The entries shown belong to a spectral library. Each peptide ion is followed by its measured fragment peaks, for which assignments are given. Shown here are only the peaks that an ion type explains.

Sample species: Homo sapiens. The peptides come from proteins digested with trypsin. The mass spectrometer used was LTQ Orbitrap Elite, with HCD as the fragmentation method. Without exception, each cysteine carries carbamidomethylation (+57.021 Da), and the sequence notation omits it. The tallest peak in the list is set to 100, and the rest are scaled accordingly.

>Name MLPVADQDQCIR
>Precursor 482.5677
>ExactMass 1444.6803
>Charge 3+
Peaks
[158.092,15] <y1-17>
[175.119,97] <y1>
[217.137,100] <a2>
[245.132,27] <b2>
[268.167,25] <int. PVA>
[288.203,29] <y2>
[383.193,37] <int. PVAD>
[448.233,52] <y3>
[559.265,28] <y4-17>
[576.290,53] <y4>
[691.316,41] <y5>
[802.347,17] <y6-17>
[1005.438,57] <y8>
//
Probability: 99%

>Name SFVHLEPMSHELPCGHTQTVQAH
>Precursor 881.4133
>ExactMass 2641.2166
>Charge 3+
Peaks
[156.077,100] <y1>
[207.113,30] <a2>
[223.155,9] <int. HL-28>
[227.114,34] <y2>
[235.108,27] <b2>
[237.135,10] <int. VH>
[251.150,14] <int. HL>
[338.145,12] <y3-17>
[355.172,15] <y3>
[362.181,16] <int. HLE-18>
[380.192,13] <int. HLE>
[443.241,17] <a4>
[471.234,53] <b4>
[555.283,9] <y5>
[582.233,15] <int. PMSHE>
[583.276,22] <b10^2>
[584.320,40] <b5>
[618.282,33] <y11^2>
[647.797,45] <b11^2>
[695.321,27] <int. PMSHEL>
[704.337,17] <b12^2>
[713.363,49] <b6>
[770.352,10] <y20^3>
[784.399,16] <y7>
[965.434,28] <y17^2>
[978.469,12] <y9>
[1010.473,15] <b9-18>
[1020.951,12] <y18-18^2>
[1028.480,15] <b9>
[1077.494,8] <y19-18^2>
[1086.495,16] <y19^2>
[1138.513,8] <y10>
[1217.540,8] <y11-18>
[1218.536,9] <y11-17>
[1235.556,66] <y11>
[1294.585,14] <b11>
[1348.639,13] <y12>
[1407.673,17] <b12>
//
Probability: 99%

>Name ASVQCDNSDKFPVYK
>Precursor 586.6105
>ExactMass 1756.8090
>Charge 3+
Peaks
[120.080,15] <immonium F>
[129.102,47] <y1-18>
[130.086,30] <y1-17>
[131.081,38] <a2>
[133.043,7] <immonium C(cam)>
[136.075,36] <immonium Y>
[147.112,52] <y1>
[159.076,49] <b2>
[159.113,62] <int. SV-28>
[169.133,11] <int. PV-28>
[187.107,14] <int. SV>
[197.128,15] <int. PV>
[228.135,22] <int. VQ>
[240.134,24] <b3-18>
[276.064,6] <int. CD>
[289.095,7] <int. QC>
[292.166,12] <y2-18>
[310.176,90] <y2>
[360.192,8] <int. PVY>
[390.105,6] <int. CDN>
[409.243,10] <y3>
[506.297,85] <y4>
[549.286,11] <y9^2>
[606.795,13] <y10^2>
[653.365,24] <y5>
[678.303,11] <y11-17^2>
[686.814,52] <y11^2>
[741.836,44] <y12-18^2>
[742.332,100] <y12-17^2>
[750.841,31] <y12^2>
[781.459,18] <y6>
[800.381,9] <y13^2>
[896.487,9] <y7>
[983.516,12] <y8>
[1097.558,13] <y9>
[1212.591,13] <y10>
//
Probability: 99%

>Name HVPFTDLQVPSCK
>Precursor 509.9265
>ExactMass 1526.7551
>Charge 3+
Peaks
[120.081,89] <immonium F>
[129.102,11] <y1-18>
[130.086,6] <y1-17>
[133.043,13] <immonium C(cam)>
[147.113,13] <y1>
[209.140,24] <a2>
[217.081,3] <int. TD>
[217.133,4] <int. PF-28>
[237.134,42] <b2>
[242.149,5] <int. LQ>
[245.129,11] <int. PF>
[246.116,13] <y4^2>
[282.649,9] <b5-18^2>
[307.143,21] <y2>
[327.114,9] <int. PSC-18>
[340.161,4] <b6-18^2>
[345.120,6] <int. PSC>
[376.163,3] <y3-18>
[394.176,18] <y3>
[461.202,26] <int. PFTD>
[473.215,10] <y4-18>
[481.257,12] <b4>
[491.228,100] <y4>
[564.294,5] <b5-18>
[574.286,7] <int. PFTDL>
[590.295,25] <y5>
[697.329,46] <b6>
[701.330,10] <y6-17>
[718.349,6] <y6>
[810.421,9] <b7>
[938.467,8] <b8>
//
Probability: 99%